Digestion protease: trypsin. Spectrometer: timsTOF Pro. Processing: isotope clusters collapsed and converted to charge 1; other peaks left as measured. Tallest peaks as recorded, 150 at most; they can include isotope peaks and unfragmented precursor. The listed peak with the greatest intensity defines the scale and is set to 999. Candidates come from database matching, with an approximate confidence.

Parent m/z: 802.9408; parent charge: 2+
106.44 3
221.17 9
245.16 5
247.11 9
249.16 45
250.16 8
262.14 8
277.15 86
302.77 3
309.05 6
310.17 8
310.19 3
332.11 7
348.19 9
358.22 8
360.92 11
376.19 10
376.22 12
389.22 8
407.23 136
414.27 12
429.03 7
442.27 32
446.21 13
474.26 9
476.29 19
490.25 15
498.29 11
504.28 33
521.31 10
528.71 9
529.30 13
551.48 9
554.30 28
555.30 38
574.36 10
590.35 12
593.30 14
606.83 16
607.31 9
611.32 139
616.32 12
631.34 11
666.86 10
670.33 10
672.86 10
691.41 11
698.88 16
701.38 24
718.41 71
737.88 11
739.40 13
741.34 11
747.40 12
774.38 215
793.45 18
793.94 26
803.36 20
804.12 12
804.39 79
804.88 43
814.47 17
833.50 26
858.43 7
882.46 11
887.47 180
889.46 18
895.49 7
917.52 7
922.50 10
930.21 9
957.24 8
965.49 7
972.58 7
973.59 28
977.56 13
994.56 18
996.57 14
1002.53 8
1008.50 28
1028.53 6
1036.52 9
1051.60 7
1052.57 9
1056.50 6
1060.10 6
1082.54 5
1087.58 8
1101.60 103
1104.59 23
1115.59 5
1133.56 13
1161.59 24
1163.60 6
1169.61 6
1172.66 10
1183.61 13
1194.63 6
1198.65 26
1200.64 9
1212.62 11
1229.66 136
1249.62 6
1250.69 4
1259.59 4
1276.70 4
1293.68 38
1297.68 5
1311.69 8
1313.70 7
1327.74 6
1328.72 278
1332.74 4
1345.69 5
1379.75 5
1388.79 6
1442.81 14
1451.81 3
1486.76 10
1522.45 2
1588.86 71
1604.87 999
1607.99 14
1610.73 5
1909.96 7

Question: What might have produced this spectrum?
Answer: YIVQK(+86.04)LYGFPYK
How sure: probable, 90%

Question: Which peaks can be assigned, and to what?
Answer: 310.17 = y2 | 407.23 = y3 | 554.30 = y4 | 611.32 = y5 | 774.38 = y6 | 887.47 = y7 | 1101.60 = y8 | 1229.66 = y9 | 1328.72 = y10 | 277.15 = b2 | 376.22 = b3 | 504.28 = b4 | 718.41 = b5 | 994.56 = b7 | 1198.65 = b9 | 1212.62 = y9-NH3 | 1311.69 = y10-NH3 | 701.38 = b5-NH3 | 814.47 = b6-NH3 | 249.16 = a2 | 476.29 = a4 | 793.94 = precursor-H2O^2 | 1604.87 = precursor | 250.16 = a2 isotope

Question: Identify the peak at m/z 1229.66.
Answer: The peak at m/z 1229.66 is the ion y9, which here means the last 9 residues (QKLYGFPYK), charge 1+.

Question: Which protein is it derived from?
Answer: Cytoplasmic dynein 1 light intermediate chain 1 (Dync1li1, Q8R1Q8), residues 299 to 310.

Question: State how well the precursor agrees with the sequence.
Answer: The computed m/z is 802.9398; the error is therefore +1.3 ppm.